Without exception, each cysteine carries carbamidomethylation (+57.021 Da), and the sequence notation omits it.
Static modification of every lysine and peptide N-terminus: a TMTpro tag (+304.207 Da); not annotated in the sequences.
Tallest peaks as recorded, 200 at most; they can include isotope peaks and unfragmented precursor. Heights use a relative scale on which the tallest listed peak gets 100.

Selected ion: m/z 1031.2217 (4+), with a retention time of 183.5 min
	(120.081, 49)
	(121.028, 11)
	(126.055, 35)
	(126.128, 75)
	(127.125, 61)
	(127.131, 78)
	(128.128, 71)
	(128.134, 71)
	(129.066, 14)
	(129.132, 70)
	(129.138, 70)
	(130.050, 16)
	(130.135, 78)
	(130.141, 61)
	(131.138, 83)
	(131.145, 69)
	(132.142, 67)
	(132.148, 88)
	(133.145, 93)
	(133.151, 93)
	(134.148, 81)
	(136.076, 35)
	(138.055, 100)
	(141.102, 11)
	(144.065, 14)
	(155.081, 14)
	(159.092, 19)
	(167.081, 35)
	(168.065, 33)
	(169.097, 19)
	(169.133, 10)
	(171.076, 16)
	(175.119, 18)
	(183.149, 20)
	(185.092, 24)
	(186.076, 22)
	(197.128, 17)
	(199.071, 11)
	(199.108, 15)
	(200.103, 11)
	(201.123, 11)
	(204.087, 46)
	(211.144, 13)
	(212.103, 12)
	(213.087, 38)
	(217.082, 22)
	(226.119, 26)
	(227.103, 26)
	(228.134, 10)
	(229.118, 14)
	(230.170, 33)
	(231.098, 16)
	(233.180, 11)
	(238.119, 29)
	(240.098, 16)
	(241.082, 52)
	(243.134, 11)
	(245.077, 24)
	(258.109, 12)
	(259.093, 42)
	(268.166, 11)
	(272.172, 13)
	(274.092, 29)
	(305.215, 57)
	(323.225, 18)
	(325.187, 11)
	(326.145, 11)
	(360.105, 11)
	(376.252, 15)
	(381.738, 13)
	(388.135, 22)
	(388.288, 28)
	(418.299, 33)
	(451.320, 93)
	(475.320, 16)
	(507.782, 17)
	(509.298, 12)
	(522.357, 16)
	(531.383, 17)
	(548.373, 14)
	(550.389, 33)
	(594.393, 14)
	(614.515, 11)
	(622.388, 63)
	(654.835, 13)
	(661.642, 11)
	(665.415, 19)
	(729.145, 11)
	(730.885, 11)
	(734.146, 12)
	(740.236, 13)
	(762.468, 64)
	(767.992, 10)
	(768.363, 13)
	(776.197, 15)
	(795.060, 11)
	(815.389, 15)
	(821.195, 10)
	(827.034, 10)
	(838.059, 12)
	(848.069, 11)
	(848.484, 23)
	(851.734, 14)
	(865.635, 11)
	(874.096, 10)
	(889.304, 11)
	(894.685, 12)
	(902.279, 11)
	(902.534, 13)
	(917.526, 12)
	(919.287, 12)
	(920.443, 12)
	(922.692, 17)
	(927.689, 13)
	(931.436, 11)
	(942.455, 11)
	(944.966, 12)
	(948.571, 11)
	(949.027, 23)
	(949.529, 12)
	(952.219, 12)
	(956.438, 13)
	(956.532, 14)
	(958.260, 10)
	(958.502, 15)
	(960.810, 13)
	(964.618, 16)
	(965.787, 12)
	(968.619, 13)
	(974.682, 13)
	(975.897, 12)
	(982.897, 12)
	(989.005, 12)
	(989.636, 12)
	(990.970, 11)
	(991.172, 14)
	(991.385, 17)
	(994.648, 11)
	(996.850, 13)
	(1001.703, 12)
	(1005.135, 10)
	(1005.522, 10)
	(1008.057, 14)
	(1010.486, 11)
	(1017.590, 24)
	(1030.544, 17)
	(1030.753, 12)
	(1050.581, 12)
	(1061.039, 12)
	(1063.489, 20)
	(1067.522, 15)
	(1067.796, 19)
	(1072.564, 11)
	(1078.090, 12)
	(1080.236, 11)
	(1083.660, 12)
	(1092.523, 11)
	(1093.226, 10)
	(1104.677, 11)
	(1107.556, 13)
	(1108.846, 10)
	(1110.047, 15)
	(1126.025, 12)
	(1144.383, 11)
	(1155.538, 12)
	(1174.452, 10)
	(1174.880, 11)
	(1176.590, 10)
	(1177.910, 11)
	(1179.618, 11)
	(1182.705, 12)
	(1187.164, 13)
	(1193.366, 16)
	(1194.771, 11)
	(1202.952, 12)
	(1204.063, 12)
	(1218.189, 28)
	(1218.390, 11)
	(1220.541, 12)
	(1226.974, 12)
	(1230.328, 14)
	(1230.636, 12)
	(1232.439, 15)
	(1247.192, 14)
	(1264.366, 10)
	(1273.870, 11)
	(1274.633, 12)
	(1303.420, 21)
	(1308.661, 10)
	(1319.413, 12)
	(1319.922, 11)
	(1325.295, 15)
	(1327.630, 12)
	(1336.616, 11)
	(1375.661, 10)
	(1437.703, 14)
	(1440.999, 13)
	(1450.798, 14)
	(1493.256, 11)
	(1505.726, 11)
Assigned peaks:
120.08  imm(F)
126.13  reporter ion
127.13  reporter ion
127.13  reporter ion
128.13  reporter ion
128.13  reporter ion
129.13  reporter ion
129.14  reporter ion
130.14  reporter ion
130.14  reporter ion
131.14  reporter ion
131.15  reporter ion
132.14  reporter ion
132.15  reporter ion
133.15  reporter ion
133.15  reporter ion
134.15  reporter ion
305.22  intact tag
381.74  y4 2+
388.14  internal-EEE
418.30  b1
451.32  y1
475.32  b2
509.30  y7 2+
550.39  y2
594.39  a3
622.39  b3
665.42  y3
762.47  y4
848.48  b5
902.53  y6-H2O
1017.59  y7
1050.58  b7
1179.62  b8
1308.66  b9
1437.70  b10
Proposed peptide: IGFPETTEEELEEIAS[+79.9663]ENS[+79.9663]DCIFPSAPDVK (confidence 50%); IGFPET[+79.9663]T[+79.9663]EEELEEIASENSDCIFPSAPDVK (confidence 10%); IGFPET[+79.9663]TEEELEEIAS[+79.9663]ENSDCIFPSAPDVK (confidence 5%); IGFPET[+79.9663]TEEELEEIASENS[+79.9663]DCIFPSAPDVK (confidence 5%)
These differ only in where the modification sits.
Measured neutral mass: 4120.858 Da

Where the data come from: Sample organism: Homo sapiens. enzyme=trypsin. Spectra were acquired by HCD fragmentation; the instrument was Orbitrap Fusion Lumos.